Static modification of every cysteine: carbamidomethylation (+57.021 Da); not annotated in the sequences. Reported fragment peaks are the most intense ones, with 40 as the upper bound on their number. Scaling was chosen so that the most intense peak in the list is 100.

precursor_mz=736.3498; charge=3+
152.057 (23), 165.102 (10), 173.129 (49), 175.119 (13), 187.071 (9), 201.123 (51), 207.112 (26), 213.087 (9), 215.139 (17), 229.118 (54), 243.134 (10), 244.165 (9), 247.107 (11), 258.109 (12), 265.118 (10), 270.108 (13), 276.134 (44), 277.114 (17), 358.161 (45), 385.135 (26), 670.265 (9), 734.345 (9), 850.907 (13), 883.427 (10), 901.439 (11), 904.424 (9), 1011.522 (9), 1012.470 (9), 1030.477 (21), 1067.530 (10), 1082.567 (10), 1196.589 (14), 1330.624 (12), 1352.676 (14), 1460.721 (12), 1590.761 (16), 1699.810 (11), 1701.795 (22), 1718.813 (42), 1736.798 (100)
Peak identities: [(1067.53, "y9"), (1196.59, "y10"), (1352.68, "y12"), (734.35, "y13 2+"), (1736.80, "y16"), (229.12, "b2"), (358.16, "b3"), (1718.81, "y16-H2O"), (201.12, "a2"), (215.14, "internal EL-CO"), (243.13, "internal EL"), (270.11, "internal PGD"), (385.14, "internal PGDN[Deamidated]")]
Best match: VEELPGDN[Deamidated]GVEFTQDDSVKK (probable, 85%)
Modified residues: deamidation on N8; Theoretical neutral mass: 2206.0277 Da; Matched intensity: 49%; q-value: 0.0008; Measured neutral mass: 2206.028 Da; Order taken from the database: V1-E2, P5-D7, G9-V10, F12-K20

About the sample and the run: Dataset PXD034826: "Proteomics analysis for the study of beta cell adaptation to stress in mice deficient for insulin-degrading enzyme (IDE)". The sample material stems from Mus musculus. Experimental condition: strain: NOD; material: pancreatic islets. Digestion enzyme: trypsin. Tandem mass spectra were obtained on timsTOF. These are deconvoluted peaks, so an ion of higher charge, the precursor included, can appear at its 1+ m/z.